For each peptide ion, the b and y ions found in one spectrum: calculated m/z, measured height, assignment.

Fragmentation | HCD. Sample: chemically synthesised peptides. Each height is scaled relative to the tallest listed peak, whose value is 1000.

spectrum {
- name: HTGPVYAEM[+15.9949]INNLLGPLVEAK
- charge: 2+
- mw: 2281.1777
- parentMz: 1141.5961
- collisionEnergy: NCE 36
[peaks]
mz[1456.689] = 60 [b13]
mz[1343.605] = 50 [b12]
mz[1229.562] = 60 [b11]
mz[1167.673] = 60 [y11]
mz[1115.519] = 140 [b10]
mz[1002.435] = 180 [b9]
mz[855.400] = 260 [b8]
mz[826.503] = 280 [y8]
mz[728.848] = 340 [b13^2]
mz[726.357] = 260 [b7]
mz[713.419] = 1000 [y7]
mz[672.306] = 190 [b12^2]
mz[656.398] = 500 [y6]
mz[655.320] = 350 [b6]
mz[559.345] = 50 [y5]
mz[492.257] = 260 [b5]
mz[446.261] = 480 [y4]
mz[347.193] = 450 [y3]
mz[296.135] = 50 [b3]
mz[239.114] = 840 [b2]
mz[218.150] = 530 [y2]
mz[147.113] = 290 [y1]
}

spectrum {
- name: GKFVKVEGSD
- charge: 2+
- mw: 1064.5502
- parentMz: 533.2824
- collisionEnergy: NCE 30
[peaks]
mz[932.520] = 50 [b9]
mz[880.441] = 1000 [y8]
mz[845.488] = 70 [b8]
mz[788.466] = 80 [b7]
mz[733.373] = 430 [y7]
mz[659.424] = 70 [b6]
mz[634.304] = 350 [y6]
mz[560.355] = 40 [b5]
mz[506.209] = 70 [y5]
mz[504.772] = 50 [y9^2]
mz[466.764] = 50 [b9^2]
mz[440.724] = 10 [y8^2]
mz[432.261] = 160 [b4]
mz[423.248] = 20 [b8^2]
mz[407.141] = 50 [y4]
mz[394.737] = 20 [b7^2]
mz[333.192] = 190 [b3]
mz[278.098] = 70 [y3]
mz[221.077] = 150 [y2]
mz[186.124] = 760 [b2]
mz[134.045] = 150 [y1]
}

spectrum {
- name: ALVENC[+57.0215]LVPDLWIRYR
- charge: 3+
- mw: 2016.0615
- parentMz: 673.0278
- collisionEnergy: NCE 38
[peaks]
mz[1217.679] = 50 [y9]
mz[1118.611] = 360 [y8]
mz[1021.558] = 30 [y7]
mz[916.977] = 200 [y14^2]
mz[906.531] = 250 [y6]
mz[867.443] = 320 [y13^2]
mz[802.922] = 320 [y12^2]
mz[793.447] = 50 [y5]
mz[745.900] = 210 [y11^2]
mz[665.885] = 220 [y10^2]
mz[609.343] = 360 [y9^2]
mz[607.367] = 40 [y4]
mz[559.809] = 920 [y8^2]
mz[527.282] = 20 [b5]
mz[511.283] = 40 [y7^2]
mz[494.283] = 50 [y3]
mz[453.769] = 1000 [y6^2]
mz[413.239] = 30 [b4]
mz[397.227] = 40 [y5^2]
mz[338.182] = 110 [y2]
mz[284.197] = 140 [b3]
mz[185.128] = 870 [b2]
mz[175.119] = 240 [y1]
}

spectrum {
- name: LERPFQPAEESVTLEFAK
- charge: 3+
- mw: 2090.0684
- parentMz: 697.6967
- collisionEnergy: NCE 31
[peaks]
mz[1320.668] = 100 [y12]
mz[1284.622] = 30 [b11]
mz[1223.615] = 80 [y11]
mz[1197.590] = 50 [b10]
mz[1152.578] = 280 [y10]
mz[1068.547] = 110 [b9]
mz[1023.536] = 200 [y9]
mz[989.499] = 10 [y17^2]
mz[939.505] = 160 [b8]
mz[924.978] = 20 [y16^2]
mz[894.493] = 290 [y8]
mz[807.461] = 170 [y7]
mz[771.415] = 1000 [b6]
mz[742.873] = 20 [b13^2]
mz[708.393] = 510 [y6]
mz[660.838] = 130 [y12^2]
mz[643.356] = 200 [b5]
mz[642.815] = 20 [b11^2]
mz[607.345] = 150 [y5]
mz[599.299] = 30 [b10^2]
mz[534.777] = 70 [b9^2]
mz[512.271] = 40 [y9^2]
mz[496.288] = 30 [b4]
mz[494.261] = 180 [y4]
mz[470.256] = 110 [b8^2]
mz[447.750] = 20 [y8^2]
mz[434.737] = 170 [b7^2]
mz[399.235] = 110 [b3]
mz[386.211] = 380 [b6^2]
mz[365.218] = 190 [y3]
mz[322.182] = 10 [b5^2]
mz[243.134] = 70 [b2]
mz[218.150] = 80 [y2]
mz[147.113] = 70 [y1]
}

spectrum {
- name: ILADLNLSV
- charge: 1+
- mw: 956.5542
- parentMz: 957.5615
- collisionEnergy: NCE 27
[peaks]
mz[840.483] = 240 [b8]
mz[753.451] = 890 [b7]
mz[731.393] = 70 [y7]
mz[640.366] = 1000 [b6]
mz[545.329] = 80 [y5]
mz[526.324] = 250 [b5]
mz[432.245] = 80 [y4]
mz[413.239] = 560 [b4]
mz[318.202] = 20 [y3]
mz[298.213] = 40 [b3]
mz[227.175] = 140 [b2]
}

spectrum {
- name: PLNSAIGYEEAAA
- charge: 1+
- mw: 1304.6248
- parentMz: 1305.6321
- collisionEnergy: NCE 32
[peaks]
mz[945.468] = 90 [b9]
mz[596.340] = 250 [b6]
mz[483.256] = 860 [b5]
mz[412.219] = 490 [b4]
mz[325.187] = 1000 [b3]
mz[211.144] = 440 [b2]
}

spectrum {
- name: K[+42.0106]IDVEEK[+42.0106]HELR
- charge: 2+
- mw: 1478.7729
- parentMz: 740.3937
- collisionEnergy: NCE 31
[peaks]
mz[1309.675] = 110 [y10]
mz[1196.591] = 1000 [y9]
mz[1081.564] = 270 [y8]
mz[1063.542] = 40 [b8]
mz[982.495] = 420 [y7]
mz[853.453] = 240 [y6]
mz[756.377] = 30 [b6]
mz[724.410] = 150 [y5]
mz[655.341] = 110 [y10^2]
mz[598.799] = 100 [y9^2]
mz[554.305] = 170 [y4]
mz[498.292] = 40 [b4]
mz[417.246] = 100 [y3]
mz[399.224] = 310 [b3]
mz[288.203] = 110 [y2]
mz[284.197] = 180 [b2]
mz[175.119] = 100 [y1]
}

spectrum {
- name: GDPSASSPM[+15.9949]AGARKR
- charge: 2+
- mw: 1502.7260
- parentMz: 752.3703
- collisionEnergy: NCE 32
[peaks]
mz[1329.622] = 20 [b14]
mz[666.346] = 1000 [y13^2]
mz[602.242] = 10 [b7]
mz[428.178] = 10 [b5]
mz[175.119] = 110 [y1]
}